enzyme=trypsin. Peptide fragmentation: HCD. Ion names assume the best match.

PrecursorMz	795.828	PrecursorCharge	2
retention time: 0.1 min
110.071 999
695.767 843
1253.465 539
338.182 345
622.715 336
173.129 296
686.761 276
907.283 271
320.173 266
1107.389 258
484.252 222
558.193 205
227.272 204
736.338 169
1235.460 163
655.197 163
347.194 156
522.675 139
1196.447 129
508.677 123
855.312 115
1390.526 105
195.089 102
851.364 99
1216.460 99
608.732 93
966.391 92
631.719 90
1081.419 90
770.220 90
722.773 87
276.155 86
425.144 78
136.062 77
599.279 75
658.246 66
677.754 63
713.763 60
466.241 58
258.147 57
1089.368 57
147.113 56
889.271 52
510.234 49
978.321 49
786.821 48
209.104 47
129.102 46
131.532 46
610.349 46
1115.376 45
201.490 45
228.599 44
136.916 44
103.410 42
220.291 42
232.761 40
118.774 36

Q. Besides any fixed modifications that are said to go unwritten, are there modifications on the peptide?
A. No modifications to list.

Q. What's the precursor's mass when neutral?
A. M = (m/z − 1.00728) × 2 = 1589.641 Da.

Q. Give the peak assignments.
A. 147.113 = y1 +K, 276.155 = y2 +E, 347.194 = y3 +A, 484.252 = y4 +H, 599.279 = y5 +D, 736.338 = y6 +H, 851.364 = y7 +D, 966.391 = y8 +D, 1081.419 = y9 +D, 1196.447 = y10 +D, 1253.465 = y11 +G, 1390.526 = y12 +H, 695.767 = y12(2+), 338.182 = b3 +SIH, 510.234 = b5 +GD, 855.312 = b8 +DDD, 1107.389 = b10 +HD, 658.246 = b12(2+) +HA, 722.773 = b13(2+) +E, 129.102 = y1-H2O, 258.147 = y2-H2O, 466.241 = y4-H2O, 1235.460 = y11-H2O, 686.761 = y12-H2O(2+), 320.173 = b3-H2O, 713.763 = b13-H2O(2+), 173.129 = a2, 786.821 = prec-H2O(2+), 195.089 = internal-HG, 209.104 = internal-HA, 425.144 = internal-HGDD, 110.071 = imm. H

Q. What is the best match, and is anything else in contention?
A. SIHGDDDDHDHAEK (near certain, 99%)

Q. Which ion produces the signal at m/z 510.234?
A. The signal at m/z 510.234 corresponds to b5, namely the first 5 residues (SIHGD), charge 1+.

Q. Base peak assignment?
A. m/z 110.071, ion imm. H, the immonium ion of histidine.

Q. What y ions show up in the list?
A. y1, y2, y3, y4, y5, y6, y7, y8, y9, y10, y11 and y12.

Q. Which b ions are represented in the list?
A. b3, b5, b8, b10, b12 and b13.